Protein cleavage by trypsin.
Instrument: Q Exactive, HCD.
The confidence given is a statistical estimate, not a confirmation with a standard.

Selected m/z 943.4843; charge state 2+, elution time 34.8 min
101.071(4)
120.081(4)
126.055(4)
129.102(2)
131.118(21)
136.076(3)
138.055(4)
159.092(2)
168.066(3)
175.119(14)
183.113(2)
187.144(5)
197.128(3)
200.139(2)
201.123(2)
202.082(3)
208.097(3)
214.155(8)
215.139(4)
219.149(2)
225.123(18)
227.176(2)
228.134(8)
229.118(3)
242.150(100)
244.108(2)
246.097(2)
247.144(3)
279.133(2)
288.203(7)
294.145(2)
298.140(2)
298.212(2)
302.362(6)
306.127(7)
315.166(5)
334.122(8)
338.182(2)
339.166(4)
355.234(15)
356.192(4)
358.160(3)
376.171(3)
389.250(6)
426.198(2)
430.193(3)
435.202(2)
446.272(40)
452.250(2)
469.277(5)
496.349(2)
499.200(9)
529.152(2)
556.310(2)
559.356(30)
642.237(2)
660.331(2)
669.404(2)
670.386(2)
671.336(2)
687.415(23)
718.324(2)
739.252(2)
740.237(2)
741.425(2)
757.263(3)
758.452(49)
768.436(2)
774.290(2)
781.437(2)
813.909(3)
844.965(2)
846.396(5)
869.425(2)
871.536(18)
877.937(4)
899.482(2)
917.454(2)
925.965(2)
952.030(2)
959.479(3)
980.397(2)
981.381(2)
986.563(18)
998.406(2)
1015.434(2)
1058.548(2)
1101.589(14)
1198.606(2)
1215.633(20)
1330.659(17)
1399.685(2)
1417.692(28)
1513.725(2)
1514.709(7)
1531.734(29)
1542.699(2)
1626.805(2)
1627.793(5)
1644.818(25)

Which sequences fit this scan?
IQLNSDNDDIAQLGTLR, 99%

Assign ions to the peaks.
175.12  y1
288.20  y2
389.25  y3
446.27  y4
559.36  y5
687.42  y6
758.45  y7
871.54  y8
986.56  y9
1101.59  y10
1215.63  y11
1330.66  y12
1417.69  y13
1531.73  y14
1644.82  y15
242.15  b2
355.23  b3
469.28  b4
556.31  b5
671.34  b6
1015.43  b9
669.40  y6-H2O
670.39  y6-NH3
741.43  y7-NH3
1198.61  y11-NH3
1399.69  y13-H2O
1513.73  y14-H2O
1514.71  y14-NH3
1626.81  y15-H2O
1627.79  y15-NH3
813.91  y15-H2O 2+
877.94  y16-H2O 2+
225.12  b2-NH3
452.25  b4-NH3
998.41  b9-NH3
214.16  a2
187.14  int TL-CO
197.13  int TL-H2O
200.14  int LN-CO
201.12  int DI-CO
202.08  int NS
215.14  int TL
228.13  int LN
229.12  int DI
315.17  int LNS
356.19  int QLN
430.19  int LNSD
101.07  Q immonium

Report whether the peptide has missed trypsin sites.
Zero.